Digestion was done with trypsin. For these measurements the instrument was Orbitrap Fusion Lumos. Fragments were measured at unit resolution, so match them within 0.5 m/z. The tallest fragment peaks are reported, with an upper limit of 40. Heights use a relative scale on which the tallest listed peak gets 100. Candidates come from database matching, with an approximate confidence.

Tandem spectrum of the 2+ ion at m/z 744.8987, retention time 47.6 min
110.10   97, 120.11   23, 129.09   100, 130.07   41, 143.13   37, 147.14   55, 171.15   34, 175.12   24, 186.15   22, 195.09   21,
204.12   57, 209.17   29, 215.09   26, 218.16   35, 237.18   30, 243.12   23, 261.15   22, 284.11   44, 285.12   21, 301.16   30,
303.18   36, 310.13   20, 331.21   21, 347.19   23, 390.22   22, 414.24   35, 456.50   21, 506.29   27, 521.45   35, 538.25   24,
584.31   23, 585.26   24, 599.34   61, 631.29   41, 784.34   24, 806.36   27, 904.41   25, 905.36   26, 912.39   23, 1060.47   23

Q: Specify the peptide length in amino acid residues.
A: It contains 13 residues.

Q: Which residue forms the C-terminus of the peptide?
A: K, that is, lysine.

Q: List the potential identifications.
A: KVHGDIDFVM[Oxidation]LAK
Confidence: probable
Alternative assignments: none

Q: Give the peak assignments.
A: y1 147.14, y2 218.16, y3 331.21, y11²⁺ 631.29, b8 912.39, b9²⁺ 506.29, y1-H2O 129.09, b3-H2O 347.19, immonium H 110.10, immonium F 120.11